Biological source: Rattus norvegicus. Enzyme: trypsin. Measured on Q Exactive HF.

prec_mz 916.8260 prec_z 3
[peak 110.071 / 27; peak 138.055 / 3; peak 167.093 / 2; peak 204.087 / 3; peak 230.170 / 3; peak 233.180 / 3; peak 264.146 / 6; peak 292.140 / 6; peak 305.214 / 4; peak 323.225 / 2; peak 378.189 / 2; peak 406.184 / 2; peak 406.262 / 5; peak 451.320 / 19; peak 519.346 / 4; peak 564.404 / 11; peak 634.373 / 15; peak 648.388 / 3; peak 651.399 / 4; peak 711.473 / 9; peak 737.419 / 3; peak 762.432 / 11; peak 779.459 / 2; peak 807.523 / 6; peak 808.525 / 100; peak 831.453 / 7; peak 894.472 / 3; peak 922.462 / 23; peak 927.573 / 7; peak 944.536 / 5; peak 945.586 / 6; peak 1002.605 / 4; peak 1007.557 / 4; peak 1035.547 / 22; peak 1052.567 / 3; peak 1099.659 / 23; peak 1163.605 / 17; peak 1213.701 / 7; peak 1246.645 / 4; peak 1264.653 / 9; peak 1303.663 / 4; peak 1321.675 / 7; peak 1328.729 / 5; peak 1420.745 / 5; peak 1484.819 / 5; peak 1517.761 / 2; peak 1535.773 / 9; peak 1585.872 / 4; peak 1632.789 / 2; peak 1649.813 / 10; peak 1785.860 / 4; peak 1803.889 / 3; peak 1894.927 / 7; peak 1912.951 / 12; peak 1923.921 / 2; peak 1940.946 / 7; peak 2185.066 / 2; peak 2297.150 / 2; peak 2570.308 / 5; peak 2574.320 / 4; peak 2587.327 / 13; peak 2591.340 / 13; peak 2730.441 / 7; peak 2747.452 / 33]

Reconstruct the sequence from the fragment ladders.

From precursor m/z 916.8260 and charge 3+, the neutral mass comes to 2747.456 Da.

y-ion series, C-terminus onward, starting at 19.018 (water plus a proton):
y1 451.320: +432.302 = K(+304.21)
y2 564.404: +113.084 = L/I
y3 711.473: +147.069 = F
y4 808.525: +97.052 = P
y5 945.586: +137.061 = H
y6 1002.605: +57.019 = G
y7 1099.659: +97.054 = P
y8 1213.701: +114.042 = N
y9 1328.729: +115.028 = D
y(n) 1484.819: +156.090 = possibly R, or G + V (order not shown)
y(n) 1585.872: +101.053 = T
Mass difference, last y ion to MH+: 1162.59 = a stretch of undetermined residues

b ions read from the N-terminal end; the starting point is a proton (1.007):
b1 406.262: +405.255 = T with the terminal +304.21
b2 519.346: +113.084 = L/I
b3 634.373: +115.027 = D
b4 762.432: +128.059 = Q
b5 922.462: +160.030 = C(+57.02)
b6 1035.547: +113.085 = L/I
b7 1163.605: +128.058 = Q
b8 1264.653: +101.048 = T
b9 1321.675: +57.022 = G
b10 1420.745: +99.070 = V
b11 1535.773: +115.028 = D
b12 1649.813: +114.040 = N
b14 1803.889: +154.076 = possibly G + P (order not shown)
b15 1940.946: +137.057 = H
b17 2185.066: +244.120 = possibly F + P, or L/I + M (order not shown)
Gap between the last b ion and the whole peptide (MH+, less water): 545.39 = possibly K(+304.21) + L/I (order not shown)

The peptide comes out as [TMTpro]-TLDQC[Carbamidomethyl]IQTGVDNPGHPFIK[TMTpro], calculated mass 2747.456 Da. Note that the steps do not separate L from I.

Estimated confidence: 99%
Interpreted peaks:
110.071: immonium H
292.140: int(PGH)
305.214: intact tag
406.184: int(NPGH)
406.262: b1
451.320: y1
519.346: b2
564.404: y2
634.373: b3
711.473: y3
762.432: b4
808.525: y4
894.472: a5
922.462: b5
945.586: y5
1002.605: y6
1007.557: a6
1035.547: b6
1099.659: y7
1163.605: b7
1213.701: y8
1246.645: b8-H2O
1264.653: b8
1303.663: b9-H2O
1321.675: b9
1328.729: y9
1420.745: b10
1484.819: y11
1517.761: b11-H2O
1535.773: b11
1585.872: y12
1632.789: b12-NH3
1649.813: b12
1803.889: b14
1912.951: a15
1923.921: b15-NH3
1940.946: b15
2185.066: b17